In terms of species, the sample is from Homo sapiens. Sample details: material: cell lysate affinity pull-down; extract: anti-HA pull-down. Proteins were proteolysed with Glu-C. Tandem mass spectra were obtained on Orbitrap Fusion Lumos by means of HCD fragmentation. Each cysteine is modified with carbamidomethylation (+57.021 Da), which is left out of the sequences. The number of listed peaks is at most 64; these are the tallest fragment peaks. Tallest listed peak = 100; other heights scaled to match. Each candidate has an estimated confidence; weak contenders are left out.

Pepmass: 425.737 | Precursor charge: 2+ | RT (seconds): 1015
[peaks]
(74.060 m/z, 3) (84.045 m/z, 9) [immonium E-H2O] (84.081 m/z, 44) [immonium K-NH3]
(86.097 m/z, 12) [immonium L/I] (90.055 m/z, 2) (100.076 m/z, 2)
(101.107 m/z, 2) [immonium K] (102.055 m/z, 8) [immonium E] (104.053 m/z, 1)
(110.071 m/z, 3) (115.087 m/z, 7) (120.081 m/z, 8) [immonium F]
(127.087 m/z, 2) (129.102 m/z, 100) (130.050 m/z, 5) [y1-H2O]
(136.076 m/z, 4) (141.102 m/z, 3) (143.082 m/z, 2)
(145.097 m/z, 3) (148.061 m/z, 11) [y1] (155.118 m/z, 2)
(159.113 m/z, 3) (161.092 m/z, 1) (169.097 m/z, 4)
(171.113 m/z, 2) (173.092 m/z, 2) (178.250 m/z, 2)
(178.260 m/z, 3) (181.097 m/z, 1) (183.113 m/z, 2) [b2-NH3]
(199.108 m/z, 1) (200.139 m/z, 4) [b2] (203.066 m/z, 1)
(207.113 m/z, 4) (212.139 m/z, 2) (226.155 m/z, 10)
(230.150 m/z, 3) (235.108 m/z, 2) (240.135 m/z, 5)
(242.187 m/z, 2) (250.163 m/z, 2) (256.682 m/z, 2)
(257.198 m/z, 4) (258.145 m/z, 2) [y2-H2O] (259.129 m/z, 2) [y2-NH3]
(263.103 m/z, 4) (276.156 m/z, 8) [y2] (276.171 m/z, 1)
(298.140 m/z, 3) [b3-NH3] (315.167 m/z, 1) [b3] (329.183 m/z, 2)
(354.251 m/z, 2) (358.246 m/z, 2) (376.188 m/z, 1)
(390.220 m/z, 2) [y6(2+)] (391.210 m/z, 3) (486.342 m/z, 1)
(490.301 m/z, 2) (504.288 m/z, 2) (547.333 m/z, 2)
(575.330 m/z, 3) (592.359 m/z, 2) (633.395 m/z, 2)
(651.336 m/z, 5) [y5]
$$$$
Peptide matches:
  AKDFLKE	high
Monoisotopic mass: 849.4596 Da | Bond coverage: 5 of 6 | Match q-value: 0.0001 | Taxon: Homo sapiens